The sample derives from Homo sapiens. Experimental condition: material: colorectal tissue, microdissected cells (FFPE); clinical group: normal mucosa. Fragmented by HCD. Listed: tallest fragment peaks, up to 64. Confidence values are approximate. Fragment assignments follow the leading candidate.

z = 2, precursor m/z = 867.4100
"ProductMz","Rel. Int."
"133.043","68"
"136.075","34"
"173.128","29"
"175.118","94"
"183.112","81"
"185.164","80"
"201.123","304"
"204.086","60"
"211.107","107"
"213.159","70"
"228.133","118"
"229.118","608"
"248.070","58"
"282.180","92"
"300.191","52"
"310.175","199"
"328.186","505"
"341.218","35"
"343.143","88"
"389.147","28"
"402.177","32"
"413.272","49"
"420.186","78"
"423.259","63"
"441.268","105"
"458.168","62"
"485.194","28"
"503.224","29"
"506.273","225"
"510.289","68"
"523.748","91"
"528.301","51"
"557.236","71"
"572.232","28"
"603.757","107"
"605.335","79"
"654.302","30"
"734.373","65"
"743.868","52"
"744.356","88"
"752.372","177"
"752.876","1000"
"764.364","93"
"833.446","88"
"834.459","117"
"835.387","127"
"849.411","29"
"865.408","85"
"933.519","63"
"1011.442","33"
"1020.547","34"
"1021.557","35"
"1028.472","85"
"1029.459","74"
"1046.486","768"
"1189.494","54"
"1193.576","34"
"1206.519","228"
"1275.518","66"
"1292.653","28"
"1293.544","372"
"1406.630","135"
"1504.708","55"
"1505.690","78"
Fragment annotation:
y3: 420.186
y8: 835.387
y10: 1046.486
y10(2+): 523.748
y11: 1206.519
y11(2+): 603.757
y12: 1293.544
y13: 1406.630
y14: 1505.690
b2: 229.118
b3: 328.186
b4: 441.268
b5: 528.301
y3-H2O: 402.177
y4-H2O: 503.224
y10-H2O: 1028.472
y10-NH3: 1029.459
y11-NH3: 1189.494
y14-H2O(2+): 744.356
b2-H2O: 211.107
b3-H2O: 310.175
b4-H2O: 423.259
b5-H2O: 510.289
a2: 201.123
a3: 300.191
a4: 413.272
int VL-CO: 185.164
int VL: 213.159
int SC[Carbamidomethyl]: 248.070
Imm-C(cam): 133.043
Imm-Y: 136.075
Leading candidate: EVVLSC[Carbamidomethyl]PNGGSLTHTY
Assignment confidence: high
Modifications: carbamidomethylation on C6
Molecular formula: C74H116N20O26S
Theoretical neutral mass: 1732.8090 Da
Share of listed intensity explained: 60%
Species: Homo sapiens
Neutral mass: 1732.805 Da